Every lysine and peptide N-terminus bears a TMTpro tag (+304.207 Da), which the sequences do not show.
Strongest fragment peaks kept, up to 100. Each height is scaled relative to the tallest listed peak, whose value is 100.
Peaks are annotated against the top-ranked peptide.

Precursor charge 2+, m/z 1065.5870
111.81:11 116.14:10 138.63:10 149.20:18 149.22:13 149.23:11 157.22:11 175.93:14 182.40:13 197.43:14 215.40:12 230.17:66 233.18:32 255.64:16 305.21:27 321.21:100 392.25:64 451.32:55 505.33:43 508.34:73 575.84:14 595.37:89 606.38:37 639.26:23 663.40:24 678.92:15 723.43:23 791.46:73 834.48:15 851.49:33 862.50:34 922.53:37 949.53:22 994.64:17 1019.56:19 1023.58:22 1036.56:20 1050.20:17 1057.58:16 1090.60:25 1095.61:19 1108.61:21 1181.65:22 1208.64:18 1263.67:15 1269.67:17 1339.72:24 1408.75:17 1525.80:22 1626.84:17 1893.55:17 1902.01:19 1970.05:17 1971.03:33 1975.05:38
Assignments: {"451.32": "y1+ +K", "508.34": "y2+ +G", "595.37": "y3+ +S", "723.43": "y4+ +Q", "851.49": "y5+ +Q", "922.53": "y6+ +A", "1023.58": "y7+ +T", "1181.65": "y9+ +SA", "1339.72": "y11+ +AS", "392.25": "b1+ +S", "505.33": "b2+ +L", "606.38": "b3+ +T", "663.40": "b4+ +G", "791.46": "b5+ +Q", "862.50": "b6+ +A", "949.53": "b7+ +S", "1036.56": "b8+ +S", "1208.64": "b10+ +AT", "305.21": "intact tag"}
Peptide call: SLTGQASSATAQQSGK
Posterior probability: 99%
Mass error: +1.0 ppm
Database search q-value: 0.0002
Source protein: Acyl-CoA dehydrogenase family member 10 (Acad10, Q8K370)
Residues: 569-584
Organism: Mus musculus
Precursor neutral mass: 2129.159 Da
Residues whose order the peaks leave open: none

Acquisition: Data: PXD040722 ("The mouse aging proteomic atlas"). Material from Mus musculus was analysed. Peptides were produced with trypsin as the protease. Source instrument: Orbitrap Fusion Lumos.